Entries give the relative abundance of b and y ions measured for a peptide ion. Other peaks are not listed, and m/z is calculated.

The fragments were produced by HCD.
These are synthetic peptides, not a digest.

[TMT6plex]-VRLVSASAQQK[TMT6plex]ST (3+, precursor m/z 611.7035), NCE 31
    571.348	100 b9++
    564.355	76 y3
    692.414	64 y4
    635.377	55 b10++
    507.319	50 b8++
    471.800	35 b7++
    820.473	27 y5
    428.284	14 b6++
    1013.630	12 b8
    814.006	11 b11++
    855.561	11 b6
    207.098	9 y2
    392.766	9 b5++
    891.510	9 y6
    942.593	9 b7
    349.250	8 b4++
    410.740	6 y5++
    978.542	6 y7
    120.066	5 y1
    243.174	5 b2++
    346.711	5 y4++
    697.492	3 b4

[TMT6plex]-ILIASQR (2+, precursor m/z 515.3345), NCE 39
    175.119	100 y1
    456.338	90 b2
    343.254	80 b1
    569.422	71 b3
    687.415	66 y6
    640.460	62 b4
    727.492	40 b5
    574.331	26 y5
    461.247	20 y4
    855.550	12 b6
    390.210	8 y3
    303.178	7 y2

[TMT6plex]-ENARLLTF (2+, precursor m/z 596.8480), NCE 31
    720.440	100 y6
    514.309	81 b7++
    473.256	78 b2
    350.701	63 b4++
    267.134	54 y2
    463.785	49 b6++
    166.086	36 y1
    407.243	22 b5++
    544.293	21 b3
    926.562	15 b6
    700.394	7 b4

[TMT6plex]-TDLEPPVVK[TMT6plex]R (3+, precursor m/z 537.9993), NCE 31
    462.813	100 y6++
    688.371	59 b4
    583.877	16 y8++
    446.245	13 b2
    719.440	10 b9++
    559.329	9 b3
    924.619	7 y6
    175.119	6 y1
    641.390	5 y9++
    827.566	4 y5
    414.287	2 y5++
    527.335	2 y7++
    331.218	1 b1
    981.545	1 b7

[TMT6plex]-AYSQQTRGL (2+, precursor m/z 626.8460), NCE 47
    301.207	100 b1
    464.271	71 b2
    551.303	55 b3
    679.361	33 b4
    345.224	19 y3
    132.102	14 y1
    189.123	14 y2
    807.420	13 b5
    446.272	12 y4
    952.485	10 y8
    789.421	9 y7
    574.331	7 y5
    702.389	5 y6
    908.468	5 b6
    532.788	3 b7++
    561.299	1 b8++

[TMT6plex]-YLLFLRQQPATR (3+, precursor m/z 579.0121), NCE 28
    175.119	100 y1
    646.390	85 b8++
    444.257	79 y4
    766.470	73 b4
    780.959	73 b11++
    619.402	67 b3
    506.318	58 b2
    700.374	58 y6
    730.435	55 b10++
    518.331	45 b6++
    572.315	30 y5
    671.901	30 y11++
    393.234	24 b1
    582.361	21 b7++
    615.359	18 y10++
    879.554	18 b5
    222.632	12 y4++
    694.916	9 b9++

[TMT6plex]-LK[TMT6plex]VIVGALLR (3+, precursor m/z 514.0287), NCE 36
    570.399	100 b7++
    175.119	72 y1
    626.941	56 b8++
    456.836	45 b4++
    534.881	45 b6++
    400.294	42 b3++
    350.760	24 b2++
    628.414	24 y6
    506.370	21 b5++
    599.416	21 y9++
    529.346	18 y5
    741.498	17 y7
    343.254	12 b1
    683.484	12 b9++
    840.567	11 y8
    1139.792	6 b7
    401.287	4 y3
    288.203	3 y2
    1252.876	3 b8

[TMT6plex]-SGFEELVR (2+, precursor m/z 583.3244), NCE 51
    175.119	100 y1
    650.335	63 b4
    521.292	50 b3
    779.377	35 b5
    374.224	33 b2
    387.271	18 y3
    317.202	15 b1
    516.314	12 y4
    274.187	11 y2
    645.357	2 y5
    849.446	2 y7
    892.461	2 b6

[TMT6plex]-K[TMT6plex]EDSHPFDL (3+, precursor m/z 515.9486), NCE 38
    528.298	100 b5++
    416.252	41 b3++
    459.768	33 b4++
    491.250	7 y4
    918.530	4 b4
    247.129	3 y2
    394.197	3 y3
    831.498	3 b3
    358.739	2 b2++
    707.872	2 b8++
    576.824	1 b6++
    650.359	1 b7++

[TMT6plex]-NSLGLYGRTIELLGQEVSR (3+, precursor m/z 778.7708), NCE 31
    717.401	100 b11++
    987.547	100 b16++
    1090.621	100 b8
    175.119	67 y1
    361.219	67 y3
    545.814	67 b8++
    675.342	67 y6
    830.485	67 b13++
    901.510	67 y8
    714.435	33 b5
    773.943	33 b12++
    923.025	33 b15++
    996.050	33 y18++
    1030.553	33 y9
    1080.597	33 b18++
    1244.684	33 y11

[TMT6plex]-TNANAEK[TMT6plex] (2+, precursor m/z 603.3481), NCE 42
    376.276	100 y1
    630.341	57 b4
    875.478	55 y6
    445.261	52 b2
    331.218	50 b1
    830.421	47 b6
    690.398	42 y4
    701.378	34 b5
    761.435	34 y5
    516.298	32 b3
    505.318	29 y2
    576.355	29 y3

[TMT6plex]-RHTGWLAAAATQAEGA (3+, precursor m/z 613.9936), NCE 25
    747.412	100 b12++
    632.859	99 b10++
    782.931	72 b13++
    597.341	51 b9++
    683.383	48 b11++
    847.452	39 b14++
    147.076	23 y2
    561.822	22 b8++
    276.119	13 y3
    347.156	10 y4
    526.304	8 b7++
    490.785	3 b6++
    475.215	2 y5
    875.963	2 b15++
    576.262	1 y6

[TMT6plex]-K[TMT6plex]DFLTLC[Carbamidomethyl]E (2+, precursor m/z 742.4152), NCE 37
    532.331	100 b5++
    481.807	66 b4++
    308.091	47 y2
    588.873	27 b6++
    702.455	25 b2
    962.608	16 b4
    849.523	14 b3
    1063.655	13 b5
    668.889	9 b7++
    587.428	8 b1
    1176.739	4 b6
    148.060	3 y1
    421.175	3 y3

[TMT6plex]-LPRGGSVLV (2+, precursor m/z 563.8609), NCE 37
    505.321	100 b8++
    448.779	66 b7++
    343.254	57 b1
    784.468	57 y8
    231.170	50 y2
    399.245	34 b6++
    896.552	23 b7
    118.086	13 y1
    797.483	7 b6
    417.271	6 y4
    1009.636	6 b8
    355.729	5 b5++
    327.218	3 b4++
    596.408	2 b3
    687.415	1 y7
    710.451	1 b5